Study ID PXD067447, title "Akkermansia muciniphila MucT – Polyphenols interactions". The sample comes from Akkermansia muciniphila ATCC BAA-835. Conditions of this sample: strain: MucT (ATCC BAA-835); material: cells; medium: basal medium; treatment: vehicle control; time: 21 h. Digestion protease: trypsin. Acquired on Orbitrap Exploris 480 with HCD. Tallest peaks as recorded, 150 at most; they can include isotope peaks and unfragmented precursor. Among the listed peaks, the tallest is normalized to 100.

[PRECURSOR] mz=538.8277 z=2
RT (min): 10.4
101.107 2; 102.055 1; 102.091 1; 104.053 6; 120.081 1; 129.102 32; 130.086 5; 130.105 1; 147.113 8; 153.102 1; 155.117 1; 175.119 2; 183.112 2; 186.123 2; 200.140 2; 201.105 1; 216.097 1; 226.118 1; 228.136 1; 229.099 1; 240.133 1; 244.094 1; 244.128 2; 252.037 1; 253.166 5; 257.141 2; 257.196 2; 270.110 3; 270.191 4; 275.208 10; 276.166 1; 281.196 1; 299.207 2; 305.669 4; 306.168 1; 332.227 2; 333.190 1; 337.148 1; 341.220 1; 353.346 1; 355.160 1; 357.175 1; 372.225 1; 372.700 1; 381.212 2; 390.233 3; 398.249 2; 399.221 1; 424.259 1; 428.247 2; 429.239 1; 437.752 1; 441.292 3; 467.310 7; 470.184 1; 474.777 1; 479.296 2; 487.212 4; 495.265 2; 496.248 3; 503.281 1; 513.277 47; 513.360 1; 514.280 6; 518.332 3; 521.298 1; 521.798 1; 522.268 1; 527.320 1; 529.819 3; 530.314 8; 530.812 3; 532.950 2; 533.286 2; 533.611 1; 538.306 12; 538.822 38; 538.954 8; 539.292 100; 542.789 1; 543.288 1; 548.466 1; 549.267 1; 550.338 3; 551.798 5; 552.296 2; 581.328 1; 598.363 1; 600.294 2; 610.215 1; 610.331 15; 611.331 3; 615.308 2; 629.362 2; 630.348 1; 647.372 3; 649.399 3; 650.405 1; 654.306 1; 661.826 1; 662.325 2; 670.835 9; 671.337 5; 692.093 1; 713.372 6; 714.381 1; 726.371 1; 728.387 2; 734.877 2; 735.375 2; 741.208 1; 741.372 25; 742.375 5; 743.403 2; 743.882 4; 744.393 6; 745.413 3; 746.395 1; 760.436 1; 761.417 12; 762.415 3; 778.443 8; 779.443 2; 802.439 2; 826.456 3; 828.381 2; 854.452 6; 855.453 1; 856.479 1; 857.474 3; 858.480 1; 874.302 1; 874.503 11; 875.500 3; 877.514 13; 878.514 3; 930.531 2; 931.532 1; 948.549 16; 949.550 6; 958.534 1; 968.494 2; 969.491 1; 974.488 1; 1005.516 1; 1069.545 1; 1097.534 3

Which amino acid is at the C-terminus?
K (lysine).

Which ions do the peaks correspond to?
a1+	101.11
Imm-E	102.06
Imm-F	120.08
y1-H2O+	129.10
y1-NH3+	130.09
y1-H2O+ isotope	130.11
y1+	147.11
b2-NH3+	183.11
b2+	200.14
y2-H2O+	257.20
y2+	275.21
b3-H2O+	281.20
b3+	299.21
y3+	332.23
internal FGK	333.19
y7-NH3++	381.21
internal AVEV	399.22
b4+	428.25
y9++	474.78
y4+	479.30
b5+	527.32
p-H2O++	529.82
p-NH3++	530.31
p-NH3++ isotope	530.81
p++	538.82
y5+	550.34
b6-NH3+	581.33
b6+	598.36
y6+	649.40
y6+ isotope	650.41
b7-NH3+	728.39
b7+	745.41
y7-H2O+	760.44
y7-NH3+	761.42
y7-NH3+ isotope	762.42
y7+	778.44
y7+ isotope	779.44
b8+	802.44
y8+	877.51
y8+ isotope	878.51
b9+	930.53
b9+ isotope	931.53
y9+	948.55
y9+ isotope	949.55

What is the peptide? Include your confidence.
- KAVEVAFGKK (confidence 0.99)
Likely interfering peptide: RLQDPMLNEKDKK, 3+, precursor 538.96. Ions: b2+ 270.19, y3+ 390.23, b3+ 398.25, b4+ 513.28, y4+ 518.33, b5+ 610.33, y5+ 647.37, b6+ 741.37, b7+ 854.45, y7+ 874.50, b8+ 968.49, b9+ 1097.53